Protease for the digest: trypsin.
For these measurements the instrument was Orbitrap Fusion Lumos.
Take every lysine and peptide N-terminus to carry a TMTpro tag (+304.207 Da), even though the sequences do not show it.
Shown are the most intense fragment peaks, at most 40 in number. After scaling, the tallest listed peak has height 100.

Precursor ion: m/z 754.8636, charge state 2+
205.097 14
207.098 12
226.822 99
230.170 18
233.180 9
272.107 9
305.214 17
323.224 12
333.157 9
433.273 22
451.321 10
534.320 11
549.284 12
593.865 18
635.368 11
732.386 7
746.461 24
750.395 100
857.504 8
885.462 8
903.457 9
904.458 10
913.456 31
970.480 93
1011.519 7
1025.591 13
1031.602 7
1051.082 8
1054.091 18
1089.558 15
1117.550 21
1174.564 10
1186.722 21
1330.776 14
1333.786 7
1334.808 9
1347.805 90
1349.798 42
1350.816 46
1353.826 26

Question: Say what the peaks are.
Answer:
m/z 207.098: y(2)
m/z 433.273: b(1)
m/z 534.320: b(2)
m/z 635.368: b(3)
m/z 750.395: b(4)
m/z 913.456: b(5)
m/z 970.480: b(6)
m/z 1117.550: b(7)
m/z 1174.564: b(8)
m/z 732.386: b(4)-H2O
m/z 885.462: a(5)
m/z 1089.558: a(7)
m/z 333.157: int FGQ
m/z 305.214: cleaved tag

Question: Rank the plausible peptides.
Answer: QTTDYGFGQST (99%)

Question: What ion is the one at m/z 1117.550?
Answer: m/z 1117.550 = b(7); the first 7 residues (QTTDYGF), charge 1+.